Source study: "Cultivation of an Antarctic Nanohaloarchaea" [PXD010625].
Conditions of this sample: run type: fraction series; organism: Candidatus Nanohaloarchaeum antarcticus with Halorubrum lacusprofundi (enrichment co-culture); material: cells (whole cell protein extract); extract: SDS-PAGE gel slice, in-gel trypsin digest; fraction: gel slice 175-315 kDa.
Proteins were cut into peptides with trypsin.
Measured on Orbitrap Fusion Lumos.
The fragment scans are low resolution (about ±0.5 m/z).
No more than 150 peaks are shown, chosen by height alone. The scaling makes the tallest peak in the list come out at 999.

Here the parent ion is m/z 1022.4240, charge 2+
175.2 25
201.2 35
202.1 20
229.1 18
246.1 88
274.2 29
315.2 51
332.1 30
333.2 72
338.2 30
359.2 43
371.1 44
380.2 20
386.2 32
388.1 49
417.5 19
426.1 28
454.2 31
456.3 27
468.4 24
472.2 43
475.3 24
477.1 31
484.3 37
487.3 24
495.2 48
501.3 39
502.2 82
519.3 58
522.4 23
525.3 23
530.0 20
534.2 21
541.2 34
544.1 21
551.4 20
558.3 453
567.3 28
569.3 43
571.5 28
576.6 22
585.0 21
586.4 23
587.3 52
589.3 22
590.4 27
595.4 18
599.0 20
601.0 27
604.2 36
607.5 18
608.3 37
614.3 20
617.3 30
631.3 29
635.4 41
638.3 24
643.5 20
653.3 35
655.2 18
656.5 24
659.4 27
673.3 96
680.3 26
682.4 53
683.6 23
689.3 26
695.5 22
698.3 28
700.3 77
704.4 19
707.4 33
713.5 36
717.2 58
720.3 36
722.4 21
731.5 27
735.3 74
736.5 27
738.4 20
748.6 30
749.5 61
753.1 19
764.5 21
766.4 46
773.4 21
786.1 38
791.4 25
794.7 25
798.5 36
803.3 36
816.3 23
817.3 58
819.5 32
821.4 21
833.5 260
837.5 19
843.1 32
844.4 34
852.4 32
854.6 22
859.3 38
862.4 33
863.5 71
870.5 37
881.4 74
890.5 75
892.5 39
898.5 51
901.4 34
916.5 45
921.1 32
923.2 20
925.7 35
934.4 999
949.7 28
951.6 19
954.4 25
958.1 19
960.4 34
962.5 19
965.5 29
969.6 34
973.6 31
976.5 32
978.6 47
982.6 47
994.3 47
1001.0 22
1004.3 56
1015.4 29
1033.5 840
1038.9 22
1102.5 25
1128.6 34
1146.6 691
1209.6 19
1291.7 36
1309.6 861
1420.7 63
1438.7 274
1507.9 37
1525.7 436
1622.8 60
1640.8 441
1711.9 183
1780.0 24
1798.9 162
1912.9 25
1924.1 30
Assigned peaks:
175.2	y1+ +R
338.2	y2+ +Y
558.3	y4+ +GY
673.3	y5+ +D
833.5	y6+ +C(cam)
934.4	y7+ +T
1033.5	y8+ +V
1146.6	y9+ +L
1309.6	y10+ +Y
1438.7	y11+ +E
1525.7	y12+ +S
1640.8	y13+ +D
1711.9	y14+ +A
1798.9	y15+ +S
1912.9	y16+ +N
246.1	b2+ +MN
333.2	b3+ +S
519.3	b5+ +AD
735.3	b7+ +SE
898.5	b8+ +Y
484.3	y3-NH3+
1015.4	y8-H2O+
1128.6	y9-H2O+
1291.7	y10-H2O+
1420.7	y11-H2O+
1622.8	y13-H2O+
229.1	b2-NH3+
315.2	b3-H2O+
386.2	b4-H2O+
502.2	b5-NH3+
589.3	b6-NH3+
717.2	b7-H2O+
881.4	b8-NH3+
994.3	b9-NH3+
707.4	a7+
736.5	b7+ isotope
Rank 1: MNSADSEYLVTC(cam)DGYYR (0.99)
Mods: carbamidomethylation on C12 | Mass error: -0.8 ppm | Intensity explained: 66% | Bond coverage: 15 of 16 | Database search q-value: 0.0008 | Observed mass: 2042.833 Da | Residues whose order the peaks leave open: G14-Y15